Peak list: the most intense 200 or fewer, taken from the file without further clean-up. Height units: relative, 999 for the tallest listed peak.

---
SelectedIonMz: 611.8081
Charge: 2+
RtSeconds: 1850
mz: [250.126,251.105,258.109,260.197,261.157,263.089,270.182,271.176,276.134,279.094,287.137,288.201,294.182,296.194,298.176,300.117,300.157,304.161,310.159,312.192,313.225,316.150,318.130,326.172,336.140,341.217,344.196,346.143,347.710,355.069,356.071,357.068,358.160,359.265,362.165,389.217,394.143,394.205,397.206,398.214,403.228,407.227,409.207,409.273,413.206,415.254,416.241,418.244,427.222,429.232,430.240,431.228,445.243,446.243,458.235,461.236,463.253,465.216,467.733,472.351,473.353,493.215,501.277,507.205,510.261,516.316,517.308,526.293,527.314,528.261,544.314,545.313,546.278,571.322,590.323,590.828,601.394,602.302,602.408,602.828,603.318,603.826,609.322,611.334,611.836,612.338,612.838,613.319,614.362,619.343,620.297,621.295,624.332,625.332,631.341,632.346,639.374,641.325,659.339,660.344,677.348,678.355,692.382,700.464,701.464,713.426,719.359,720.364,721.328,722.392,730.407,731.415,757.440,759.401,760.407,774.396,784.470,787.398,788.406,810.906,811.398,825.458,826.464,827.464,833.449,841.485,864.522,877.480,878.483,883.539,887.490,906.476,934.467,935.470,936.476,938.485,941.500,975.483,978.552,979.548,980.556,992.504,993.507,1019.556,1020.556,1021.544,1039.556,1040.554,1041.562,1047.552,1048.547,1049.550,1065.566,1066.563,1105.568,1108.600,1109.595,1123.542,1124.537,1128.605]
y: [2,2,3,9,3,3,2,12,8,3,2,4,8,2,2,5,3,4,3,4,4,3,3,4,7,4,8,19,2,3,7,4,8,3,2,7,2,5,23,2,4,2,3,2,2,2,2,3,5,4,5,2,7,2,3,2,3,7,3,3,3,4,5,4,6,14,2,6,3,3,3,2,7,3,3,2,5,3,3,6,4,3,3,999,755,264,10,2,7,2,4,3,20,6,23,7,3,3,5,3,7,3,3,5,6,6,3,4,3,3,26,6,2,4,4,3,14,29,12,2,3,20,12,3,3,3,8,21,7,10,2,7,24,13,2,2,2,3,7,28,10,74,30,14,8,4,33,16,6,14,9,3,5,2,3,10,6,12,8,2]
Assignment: VMDFVDLVER
ID confidence: 99%
Not ruled out: none in contention
Modified residues: none
Theoretical neutral mass: 1221.6064 Da
Mass error: -3.9 ppm
Protein match: DNA 3'-5' helicase (BHS09_09480, A0AAE6FXX2)
Species: Myxococcus xanthus
Stretches of unproven order: E9-R10
Annotated peaks: y2-NH3 at 287.137; y2 at 304.161; b3 at 346.143; int(MDF) at 394.143; y3 at 403.228; y7-H2O++ at 430.240; a4 at 465.216; b4 at 493.215; y4 at 516.316; y5 at 631.341; y5 isotope at 632.346; y6 at 730.407; y6 isotope at 731.415; y7 at 877.480; y7 isotope at 878.483; y8-NH3 at 975.483; y8 at 992.504; y8 isotope at 993.507; y9 at 1123.542; y9 isotope at 1124.537

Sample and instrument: Material from Myxococcus xanthus was analysed. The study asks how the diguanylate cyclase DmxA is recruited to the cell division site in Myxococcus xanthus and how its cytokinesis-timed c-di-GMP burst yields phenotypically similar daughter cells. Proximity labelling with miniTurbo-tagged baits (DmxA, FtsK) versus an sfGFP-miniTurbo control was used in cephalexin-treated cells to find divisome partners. The proteins were cleaved with trypsin. Mass spectrometer: Orbitrap Exploris 480. Fragmentation method: HCD.